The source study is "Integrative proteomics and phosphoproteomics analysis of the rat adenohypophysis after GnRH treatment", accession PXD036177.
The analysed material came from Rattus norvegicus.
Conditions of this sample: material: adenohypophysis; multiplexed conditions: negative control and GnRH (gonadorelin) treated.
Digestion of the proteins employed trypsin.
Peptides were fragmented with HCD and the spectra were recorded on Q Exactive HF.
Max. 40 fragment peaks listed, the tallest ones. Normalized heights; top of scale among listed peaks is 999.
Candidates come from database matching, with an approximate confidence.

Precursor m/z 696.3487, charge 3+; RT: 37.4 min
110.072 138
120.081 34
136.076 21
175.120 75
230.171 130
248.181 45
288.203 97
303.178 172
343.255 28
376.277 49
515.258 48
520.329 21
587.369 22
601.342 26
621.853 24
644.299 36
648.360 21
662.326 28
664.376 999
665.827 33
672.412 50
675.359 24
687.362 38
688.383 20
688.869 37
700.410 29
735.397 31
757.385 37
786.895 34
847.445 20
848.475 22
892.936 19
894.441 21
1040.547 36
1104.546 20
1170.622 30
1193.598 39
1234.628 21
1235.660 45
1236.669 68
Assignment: [TMT6plex]-SSLMSLSEEHLEPDQR
Conf.: very high
Modified residues: a TMT 6/10/11-plex tag on the N-terminus; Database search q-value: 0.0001; Species: Rattus norvegicus; Order taken from the database: S1-M4, S7-E9, P13-D14
Fragment annotation:
110.072 138 Imm-H
120.081 34 ?
136.076 21 ?
175.120 75 y1
230.171 130 cleaved tag
248.181 45 ?
288.203 97 ?
303.178 172 y2
343.255 28 ?
376.277 49 ?
515.258 48 y4
520.329 21 ?
587.369 22 ?
601.342 26 ?
621.853 24 ?
644.299 36 y5
648.360 21 b4
662.326 28 ?
664.376 999 ?
665.827 33 b10²⁺
672.412 50 ?
675.359 24 ?
687.362 38 ?
688.383 20 ?
688.869 37 ?
700.410 29 ?
735.397 31 b5
757.385 37 y6
786.895 34 b12²⁺
847.445 20 ?
848.475 22 b6
892.936 19 b14²⁺
894.441 21 y7
1040.547 36 ?
1104.546 20 ?
1170.622 30 ?
1193.598 39 b9
1234.628 21 ?
1235.660 45 ?
1236.669 68 ?